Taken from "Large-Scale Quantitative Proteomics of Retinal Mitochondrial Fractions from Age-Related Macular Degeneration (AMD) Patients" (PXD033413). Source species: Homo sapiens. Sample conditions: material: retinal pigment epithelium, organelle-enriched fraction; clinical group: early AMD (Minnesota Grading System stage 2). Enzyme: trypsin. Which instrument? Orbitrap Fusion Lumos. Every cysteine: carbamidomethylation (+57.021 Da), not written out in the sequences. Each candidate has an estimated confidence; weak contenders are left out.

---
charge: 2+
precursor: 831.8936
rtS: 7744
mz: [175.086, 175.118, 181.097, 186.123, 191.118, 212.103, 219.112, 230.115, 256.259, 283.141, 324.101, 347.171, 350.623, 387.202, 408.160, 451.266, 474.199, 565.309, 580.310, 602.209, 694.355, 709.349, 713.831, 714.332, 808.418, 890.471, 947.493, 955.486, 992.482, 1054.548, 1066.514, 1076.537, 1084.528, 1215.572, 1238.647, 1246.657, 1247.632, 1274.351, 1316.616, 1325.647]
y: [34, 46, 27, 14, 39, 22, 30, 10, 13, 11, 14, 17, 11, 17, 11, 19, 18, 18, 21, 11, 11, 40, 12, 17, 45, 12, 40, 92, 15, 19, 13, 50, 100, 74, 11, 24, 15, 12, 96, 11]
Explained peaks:
175.118: y1+ +R
451.266: y3+ +YL
580.310: y4+ +E
709.349: y5+ +E
808.418: y6+ +V
955.486: y7+ +F
1084.528: y8+ +E
1215.572: y9+ +M
1316.616: y10+ +T
219.112: b2+ +FA
347.171: b3+ +Q
1066.514: y8-H2O+
713.831: y11-H2O++
714.332: y11-NH3++
191.118: a2+
212.103: QT-H2O internal
230.115: QT internal
408.160: MEF internal
Putative peptide: FAQTMEFVEEYLR
Est. probability: 99%
Molecular formula: C76H111N17O23S
Theoretical neutral mass: 1661.7759 Da
Error: -2.0 ppm
Matched intensity: 63%
Cleavages seen: 10 of 12
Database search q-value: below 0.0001
Protein match: Inositol 1,4,5-trisphosphate-gated calcium channel ITPR1 (ITPR1, Q14643)
Neutral mass: 1661.773 Da
Order not shown by the fragments: F1-A2, Y11-L12